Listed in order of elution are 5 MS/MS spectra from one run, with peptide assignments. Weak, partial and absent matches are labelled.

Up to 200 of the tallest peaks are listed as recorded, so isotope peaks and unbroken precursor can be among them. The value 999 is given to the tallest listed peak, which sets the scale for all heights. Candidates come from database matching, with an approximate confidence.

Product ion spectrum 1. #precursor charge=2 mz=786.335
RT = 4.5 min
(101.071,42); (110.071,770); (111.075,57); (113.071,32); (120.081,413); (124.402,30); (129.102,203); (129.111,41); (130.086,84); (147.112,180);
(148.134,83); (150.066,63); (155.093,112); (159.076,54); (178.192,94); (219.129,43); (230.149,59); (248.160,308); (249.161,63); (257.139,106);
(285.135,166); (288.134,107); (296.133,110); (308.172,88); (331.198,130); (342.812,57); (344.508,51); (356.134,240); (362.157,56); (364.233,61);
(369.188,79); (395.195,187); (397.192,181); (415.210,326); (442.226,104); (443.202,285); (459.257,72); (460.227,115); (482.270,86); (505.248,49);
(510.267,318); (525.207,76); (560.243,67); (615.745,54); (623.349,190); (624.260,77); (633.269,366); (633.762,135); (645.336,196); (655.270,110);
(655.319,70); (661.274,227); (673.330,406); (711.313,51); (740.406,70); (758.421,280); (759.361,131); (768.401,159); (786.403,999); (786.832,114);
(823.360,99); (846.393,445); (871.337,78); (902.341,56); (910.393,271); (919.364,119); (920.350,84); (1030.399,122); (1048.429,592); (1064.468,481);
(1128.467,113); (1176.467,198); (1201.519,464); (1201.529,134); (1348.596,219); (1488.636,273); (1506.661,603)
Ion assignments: none made
Rank 1: unidentified

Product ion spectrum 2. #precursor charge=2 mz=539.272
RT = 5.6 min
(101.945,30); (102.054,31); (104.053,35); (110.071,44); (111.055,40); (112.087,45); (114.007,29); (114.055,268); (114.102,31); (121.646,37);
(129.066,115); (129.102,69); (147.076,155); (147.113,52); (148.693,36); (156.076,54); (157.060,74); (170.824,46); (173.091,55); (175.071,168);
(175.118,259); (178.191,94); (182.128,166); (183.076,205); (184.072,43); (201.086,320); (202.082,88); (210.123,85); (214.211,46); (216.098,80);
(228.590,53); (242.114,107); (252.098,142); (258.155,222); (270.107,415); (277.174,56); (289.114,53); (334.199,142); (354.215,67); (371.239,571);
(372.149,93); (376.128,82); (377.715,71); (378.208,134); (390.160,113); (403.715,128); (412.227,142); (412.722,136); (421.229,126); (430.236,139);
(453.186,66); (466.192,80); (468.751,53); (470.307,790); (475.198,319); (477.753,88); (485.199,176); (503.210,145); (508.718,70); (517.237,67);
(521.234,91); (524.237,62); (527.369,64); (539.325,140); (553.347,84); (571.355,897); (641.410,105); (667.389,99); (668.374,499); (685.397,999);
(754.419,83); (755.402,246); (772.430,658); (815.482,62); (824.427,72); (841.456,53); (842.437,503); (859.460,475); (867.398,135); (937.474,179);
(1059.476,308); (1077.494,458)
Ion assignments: none made
Rank 1: unassigned

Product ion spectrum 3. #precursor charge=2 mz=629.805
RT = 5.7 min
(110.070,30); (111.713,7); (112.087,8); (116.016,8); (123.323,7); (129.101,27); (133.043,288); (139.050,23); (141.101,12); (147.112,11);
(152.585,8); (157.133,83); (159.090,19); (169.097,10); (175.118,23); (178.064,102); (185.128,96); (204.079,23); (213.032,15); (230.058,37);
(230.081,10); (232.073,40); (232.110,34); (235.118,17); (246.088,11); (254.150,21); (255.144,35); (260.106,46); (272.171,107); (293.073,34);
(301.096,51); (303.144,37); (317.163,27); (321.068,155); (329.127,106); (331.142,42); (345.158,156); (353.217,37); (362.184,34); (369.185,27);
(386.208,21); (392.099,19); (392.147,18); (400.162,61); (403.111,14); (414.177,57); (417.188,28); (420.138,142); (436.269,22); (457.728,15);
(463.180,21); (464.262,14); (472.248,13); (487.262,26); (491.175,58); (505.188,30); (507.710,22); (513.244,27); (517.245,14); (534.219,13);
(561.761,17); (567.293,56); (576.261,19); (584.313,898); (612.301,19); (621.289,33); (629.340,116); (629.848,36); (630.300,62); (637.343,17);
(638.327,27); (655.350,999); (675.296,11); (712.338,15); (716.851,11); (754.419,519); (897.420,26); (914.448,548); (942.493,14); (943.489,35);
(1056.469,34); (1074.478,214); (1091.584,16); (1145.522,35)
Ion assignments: none made
Rank 1: unidentified

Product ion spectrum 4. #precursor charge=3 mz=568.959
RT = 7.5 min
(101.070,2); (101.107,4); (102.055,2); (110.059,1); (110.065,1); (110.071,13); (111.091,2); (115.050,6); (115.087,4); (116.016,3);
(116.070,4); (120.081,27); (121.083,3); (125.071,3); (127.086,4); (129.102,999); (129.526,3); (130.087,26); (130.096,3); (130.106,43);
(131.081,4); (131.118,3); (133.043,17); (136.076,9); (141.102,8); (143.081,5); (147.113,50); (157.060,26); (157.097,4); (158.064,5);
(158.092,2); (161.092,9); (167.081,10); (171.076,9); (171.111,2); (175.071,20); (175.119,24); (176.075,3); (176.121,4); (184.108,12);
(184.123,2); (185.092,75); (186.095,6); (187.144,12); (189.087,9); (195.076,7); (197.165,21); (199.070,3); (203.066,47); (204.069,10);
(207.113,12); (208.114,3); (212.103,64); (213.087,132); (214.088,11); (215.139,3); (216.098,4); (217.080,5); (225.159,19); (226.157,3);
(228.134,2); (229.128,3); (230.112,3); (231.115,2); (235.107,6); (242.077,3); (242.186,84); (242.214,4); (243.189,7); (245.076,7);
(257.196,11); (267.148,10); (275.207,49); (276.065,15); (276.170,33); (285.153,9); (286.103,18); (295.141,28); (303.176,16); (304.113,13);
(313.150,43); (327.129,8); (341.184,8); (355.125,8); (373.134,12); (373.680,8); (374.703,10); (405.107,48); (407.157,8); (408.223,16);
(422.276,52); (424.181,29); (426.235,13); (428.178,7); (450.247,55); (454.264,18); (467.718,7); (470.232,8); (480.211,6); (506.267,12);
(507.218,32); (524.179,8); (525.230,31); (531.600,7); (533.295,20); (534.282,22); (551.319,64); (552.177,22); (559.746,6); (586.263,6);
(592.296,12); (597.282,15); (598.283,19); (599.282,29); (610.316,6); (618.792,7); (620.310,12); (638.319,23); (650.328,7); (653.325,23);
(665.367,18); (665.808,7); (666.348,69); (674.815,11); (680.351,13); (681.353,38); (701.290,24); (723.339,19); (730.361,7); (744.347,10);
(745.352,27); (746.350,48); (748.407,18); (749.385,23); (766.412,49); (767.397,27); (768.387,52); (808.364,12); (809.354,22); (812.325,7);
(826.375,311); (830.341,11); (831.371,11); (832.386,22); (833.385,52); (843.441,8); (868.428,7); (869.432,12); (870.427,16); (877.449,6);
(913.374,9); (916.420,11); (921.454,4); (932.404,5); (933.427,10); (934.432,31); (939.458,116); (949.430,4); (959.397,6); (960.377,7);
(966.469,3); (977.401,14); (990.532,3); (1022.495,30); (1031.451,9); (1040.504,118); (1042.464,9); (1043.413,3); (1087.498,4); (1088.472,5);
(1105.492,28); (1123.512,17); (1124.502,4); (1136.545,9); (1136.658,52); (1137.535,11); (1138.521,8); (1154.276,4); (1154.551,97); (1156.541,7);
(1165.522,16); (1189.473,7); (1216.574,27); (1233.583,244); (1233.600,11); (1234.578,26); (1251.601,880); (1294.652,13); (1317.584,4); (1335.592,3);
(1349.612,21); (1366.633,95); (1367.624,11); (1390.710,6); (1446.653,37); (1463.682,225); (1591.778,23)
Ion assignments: none made
Rank 1: unknown
Some peaks fit a peptide that may have been co-isolated: SDTSFM[Oxidation]FQR (2+), giving y1 175.119, b2 203.066, y2 303.176, b3 304.113, y3 450.247, y4 597.282, y5 744.347, b8 960.377

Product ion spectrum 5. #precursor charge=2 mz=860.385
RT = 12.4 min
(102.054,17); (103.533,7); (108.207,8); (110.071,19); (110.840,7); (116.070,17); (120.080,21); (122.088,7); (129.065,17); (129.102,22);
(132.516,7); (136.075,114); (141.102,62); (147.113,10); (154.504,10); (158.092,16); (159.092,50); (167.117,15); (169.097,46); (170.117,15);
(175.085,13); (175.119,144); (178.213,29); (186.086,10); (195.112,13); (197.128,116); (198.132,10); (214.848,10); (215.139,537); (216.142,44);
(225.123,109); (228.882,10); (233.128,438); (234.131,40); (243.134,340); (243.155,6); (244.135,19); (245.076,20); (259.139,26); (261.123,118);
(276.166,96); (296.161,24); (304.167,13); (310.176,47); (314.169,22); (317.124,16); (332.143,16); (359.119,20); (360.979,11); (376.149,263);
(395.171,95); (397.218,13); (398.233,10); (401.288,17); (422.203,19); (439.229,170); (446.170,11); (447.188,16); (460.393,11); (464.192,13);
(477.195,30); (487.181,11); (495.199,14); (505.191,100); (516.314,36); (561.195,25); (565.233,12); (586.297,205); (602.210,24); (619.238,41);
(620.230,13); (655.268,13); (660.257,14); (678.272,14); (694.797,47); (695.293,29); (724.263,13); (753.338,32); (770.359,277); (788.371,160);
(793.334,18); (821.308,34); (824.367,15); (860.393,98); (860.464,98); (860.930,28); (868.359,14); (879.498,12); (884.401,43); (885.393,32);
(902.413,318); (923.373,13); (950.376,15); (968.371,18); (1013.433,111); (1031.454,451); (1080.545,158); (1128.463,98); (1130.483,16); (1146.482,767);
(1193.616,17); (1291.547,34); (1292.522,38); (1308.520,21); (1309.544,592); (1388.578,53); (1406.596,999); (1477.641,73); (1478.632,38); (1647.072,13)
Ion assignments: none made
Rank 1: not identified

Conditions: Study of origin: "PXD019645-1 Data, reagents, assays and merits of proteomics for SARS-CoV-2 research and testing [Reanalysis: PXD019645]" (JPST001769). Digest: trypsin. Spectrometer: Orbitrap Fusion Lumos.